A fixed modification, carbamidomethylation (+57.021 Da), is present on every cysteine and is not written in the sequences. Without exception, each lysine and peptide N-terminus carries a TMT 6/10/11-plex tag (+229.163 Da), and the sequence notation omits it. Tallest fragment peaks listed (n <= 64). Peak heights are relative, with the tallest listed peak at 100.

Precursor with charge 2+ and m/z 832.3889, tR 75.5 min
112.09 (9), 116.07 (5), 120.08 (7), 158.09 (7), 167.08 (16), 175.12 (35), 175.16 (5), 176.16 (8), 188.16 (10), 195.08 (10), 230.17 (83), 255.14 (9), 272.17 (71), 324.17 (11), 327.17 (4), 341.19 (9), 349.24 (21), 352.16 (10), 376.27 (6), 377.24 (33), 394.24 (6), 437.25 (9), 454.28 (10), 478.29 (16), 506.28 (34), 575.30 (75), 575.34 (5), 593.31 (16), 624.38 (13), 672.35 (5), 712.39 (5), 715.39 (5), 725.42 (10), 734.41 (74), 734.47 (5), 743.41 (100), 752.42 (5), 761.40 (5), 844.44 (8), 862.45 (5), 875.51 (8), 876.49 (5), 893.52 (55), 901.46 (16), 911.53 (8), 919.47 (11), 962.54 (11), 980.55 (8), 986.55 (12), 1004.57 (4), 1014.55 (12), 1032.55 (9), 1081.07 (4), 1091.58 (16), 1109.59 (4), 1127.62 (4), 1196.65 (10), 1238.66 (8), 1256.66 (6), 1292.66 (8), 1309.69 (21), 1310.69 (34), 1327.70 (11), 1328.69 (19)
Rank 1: FES[+79.9663]PATGILS[+79.9663]PR
Estimated probability: 0.80
Lower-ranked matches: FESPAT[+79.9663]GILS[+79.9663]PR (0.15)
Too few site-determining ions to place the modification firmly.
From protein: E3 SUMO-protein ligase RanBP2 (RANBP2, P49792); Position in protein: 946-957; Observed mass: 1662.763 Da
Peaks accounted for (first sequence): 112.09: imm. R-NH3 | 120.08: imm. F | 158.09: y1-NH3 | 175.12: y1 | 230.17: tag ion | 255.14: y2-NH3 | 272.17: y2 | 327.17: int PATG | 341.19: y3-H3PO4 | 349.24: a1 | 377.24: b1 | 454.28: y4-H3PO4 | 478.29: a2 | 506.28: b2 | 575.30: b3-H3PO4 | 624.38: y6-H3PO4 | 672.35: b4-H3PO4 | 844.44: b6-H3PO4 | 893.52: y9-H3PO4 | 901.46: b7-H3PO4 | 1014.55: b8-H3PO4 | 1127.62: b9-H3PO4

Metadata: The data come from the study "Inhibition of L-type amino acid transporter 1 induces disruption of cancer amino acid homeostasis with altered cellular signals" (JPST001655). The sample was taken from Homo sapiens. Phosphoproteomics of three human biliary tract cancer cell lines treated briefly with the LAT1 inhibitor JPH203 versus untreated controls. Cells were treated for 15 or 30 minutes to find immediate phosphorylation signaling changes. Recorded for this sample: material: biliary tract cancer cells; strain: KKU-055; time: 30 min; extract: Fe(III)-IMAC phosphopeptide enrichment. Enzyme used for proteolysis: trypsin. The mass spectrometer was Q Exactive.